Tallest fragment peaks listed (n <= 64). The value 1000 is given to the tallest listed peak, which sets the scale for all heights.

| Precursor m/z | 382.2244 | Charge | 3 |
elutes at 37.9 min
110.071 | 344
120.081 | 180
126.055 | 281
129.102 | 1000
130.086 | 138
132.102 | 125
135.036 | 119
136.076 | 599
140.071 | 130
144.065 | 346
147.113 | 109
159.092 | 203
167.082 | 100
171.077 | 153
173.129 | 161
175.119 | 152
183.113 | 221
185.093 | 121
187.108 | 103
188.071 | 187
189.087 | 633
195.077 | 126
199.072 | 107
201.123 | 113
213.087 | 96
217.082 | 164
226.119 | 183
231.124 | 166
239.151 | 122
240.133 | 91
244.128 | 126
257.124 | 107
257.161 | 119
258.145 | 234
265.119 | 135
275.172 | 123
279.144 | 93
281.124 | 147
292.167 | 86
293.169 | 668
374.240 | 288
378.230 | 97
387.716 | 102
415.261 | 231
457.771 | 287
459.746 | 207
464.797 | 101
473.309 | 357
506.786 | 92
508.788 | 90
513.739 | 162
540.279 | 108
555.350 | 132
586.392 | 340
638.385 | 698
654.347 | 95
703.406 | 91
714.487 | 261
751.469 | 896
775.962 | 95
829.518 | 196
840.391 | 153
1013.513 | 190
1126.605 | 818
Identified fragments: y(1)-H2O (129.102), y(1)-NH3 (130.086), y(1) (147.113), a(2) (189.087), b(2)-H2O (199.072), b(2) (217.082), y(2)-H2O (257.161), y(2)-NH3 (258.145), y(2) (275.172), y(3) (374.240), y(7)^2 (415.261), y(8)^2 (464.797), y(4) (473.309), y(5) (586.392), b(6)-H2O (654.347), y(6) (714.487), y(7) (829.518)
Possible peptides:
1) DTVDKIVVQK (prob. 0.99)
Molecular formula: C50H89N13O17
Monoisotopic mass: 1143.6499 Da
Mass error: +1.2 ppm
Backbone bonds with an ion: 8 of 9
Protein: Heterogeneous nuclear ribonucleoprotein A3 (HNRNPA3, P51991)
Protein positions: 178-187
Neutral mass: 1143.651 Da
Order not fixed by the main ion series: D1-T2

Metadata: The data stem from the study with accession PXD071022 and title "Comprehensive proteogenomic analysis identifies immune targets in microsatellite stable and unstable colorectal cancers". This sample is of Homo sapiens origin. Was there a digestion step? No, the peptides were measured without protease treatment. Acquisition was done on Orbitrap Ascend.